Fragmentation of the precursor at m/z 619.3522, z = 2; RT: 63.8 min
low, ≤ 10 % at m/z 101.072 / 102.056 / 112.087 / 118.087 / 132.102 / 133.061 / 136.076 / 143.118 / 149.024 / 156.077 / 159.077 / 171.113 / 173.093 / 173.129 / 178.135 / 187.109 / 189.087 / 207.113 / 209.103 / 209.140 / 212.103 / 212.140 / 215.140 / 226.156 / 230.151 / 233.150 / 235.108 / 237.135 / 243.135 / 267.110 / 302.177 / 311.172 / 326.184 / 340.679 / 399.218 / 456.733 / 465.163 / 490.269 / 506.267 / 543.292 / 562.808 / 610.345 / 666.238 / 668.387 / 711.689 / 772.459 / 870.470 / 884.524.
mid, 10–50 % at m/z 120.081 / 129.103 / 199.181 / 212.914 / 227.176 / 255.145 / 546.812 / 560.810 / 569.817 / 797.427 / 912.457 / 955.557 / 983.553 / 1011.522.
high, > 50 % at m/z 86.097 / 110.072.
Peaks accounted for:
118.087  y1 +V
255.145  y2 +H
326.184  y3 +A
668.387  y6 +RSV
797.427  y7 +E
399.218  y7^2
912.457  y8 +D
456.733  y8^2
1011.522  y9 +V
506.267  y9^2
562.808  y10^2 +L
227.176  b2 +LL
983.553  b9
560.810  b10^2 +H
237.135  y2-H2O
199.181  a2
955.557  a9
610.345  prec-H2O^2
143.118  internal-VA-CO
171.113  internal-VA
187.109  internal-SV
209.103  internal-AH
86.097  imm L/I
102.056  imm E
110.072  imm H
112.087  imm R-NH3
Likeliest peptide: LLVDERSVAHV 99%
Modified residues: none | Formula: C54H92N16O17 | Matched intensity: 65% | Backbone bonds with an ion: 8 of 10 | Protein: CCR4-NOT transcription complex subunit 1 (CNOT1, A5YKK6) | Precursor neutral mass: 1236.690 Da

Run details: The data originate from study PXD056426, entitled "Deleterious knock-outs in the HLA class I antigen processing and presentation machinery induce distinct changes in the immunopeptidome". The material is from Homo sapiens. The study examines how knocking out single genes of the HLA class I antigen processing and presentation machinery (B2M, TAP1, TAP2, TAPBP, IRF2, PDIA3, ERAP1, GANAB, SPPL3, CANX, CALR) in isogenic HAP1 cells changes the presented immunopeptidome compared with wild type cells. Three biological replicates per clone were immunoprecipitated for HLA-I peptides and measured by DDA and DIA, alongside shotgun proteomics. Sample conditions: strain: HAP1; material: cultured cells; extract: HLA class I immunopeptides (W6/32 immunoprecipitation). No protease was added before measurement. Measured on Q Exactive HF (HCD).